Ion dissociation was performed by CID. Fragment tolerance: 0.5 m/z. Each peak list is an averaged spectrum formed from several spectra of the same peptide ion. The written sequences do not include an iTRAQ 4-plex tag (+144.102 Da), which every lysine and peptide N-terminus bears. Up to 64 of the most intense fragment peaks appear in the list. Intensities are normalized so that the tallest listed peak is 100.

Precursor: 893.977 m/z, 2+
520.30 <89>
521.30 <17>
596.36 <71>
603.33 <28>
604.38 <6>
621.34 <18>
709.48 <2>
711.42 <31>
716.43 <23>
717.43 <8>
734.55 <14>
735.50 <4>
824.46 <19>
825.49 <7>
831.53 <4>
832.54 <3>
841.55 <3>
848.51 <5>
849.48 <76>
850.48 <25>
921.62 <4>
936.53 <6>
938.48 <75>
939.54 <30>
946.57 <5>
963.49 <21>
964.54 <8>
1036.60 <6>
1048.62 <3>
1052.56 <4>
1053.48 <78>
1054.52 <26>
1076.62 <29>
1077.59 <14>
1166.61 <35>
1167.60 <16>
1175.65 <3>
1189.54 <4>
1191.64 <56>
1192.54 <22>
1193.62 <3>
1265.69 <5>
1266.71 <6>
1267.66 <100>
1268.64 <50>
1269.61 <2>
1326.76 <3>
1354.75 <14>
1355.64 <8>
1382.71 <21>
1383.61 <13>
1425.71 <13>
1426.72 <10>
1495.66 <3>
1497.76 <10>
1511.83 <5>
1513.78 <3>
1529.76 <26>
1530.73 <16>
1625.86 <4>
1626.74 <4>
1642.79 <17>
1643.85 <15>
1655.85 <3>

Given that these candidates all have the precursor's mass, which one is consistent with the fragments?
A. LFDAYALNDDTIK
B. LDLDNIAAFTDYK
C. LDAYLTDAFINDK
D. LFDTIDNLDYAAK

D; LFDTIDNLDYAAK. Totals of matched b and y ions: 11 for A, 1 for B, 4 for C and 18 for D.

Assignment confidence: 99%
Assigned peaks:
m/z 520.30: b3+
m/z 521.30: b3+ M+1
m/z 596.36: y4+
m/z 603.33: b4-H2O+
m/z 604.38: b4-H2O+ M+1
m/z 621.34: b4+
m/z 711.42: y5+
m/z 716.43: b5-H2O+
m/z 734.55: b5+
m/z 735.50: b5+ M+1
m/z 824.46: y6+
m/z 825.49: y6+ M+1
m/z 831.53: b6-H2O+
m/z 849.48: b6+
m/z 850.48: b6+ M+1
m/z 921.62: y7-NH3+
m/z 938.48: y7+
m/z 939.54: y7+ M+1
m/z 946.57: b7-NH3+
m/z 963.49: b7+
m/z 964.54: b7+ M+1
m/z 1036.60: y8-NH3+
m/z 1048.62: a8+
m/z 1053.48: y8+
m/z 1054.52: y8+ M+1
m/z 1076.62: b8+
m/z 1077.59: b8+ M+1
m/z 1166.61: y9+
m/z 1167.60: y9+ M+1
m/z 1191.64: b9+
m/z 1192.54: b9+ M+1
m/z 1267.66: y10+
m/z 1268.64: y10+ M+1
m/z 1326.76: a10+
m/z 1354.75: b10+
m/z 1355.64: b10+ M+1
m/z 1382.71: y11+
m/z 1383.61: y11+ M+1
m/z 1425.71: b11+
m/z 1426.72: b11+ M+1
m/z 1511.83: y12-H2O+
m/z 1529.76: y12+
m/z 1530.73: y12+ M+1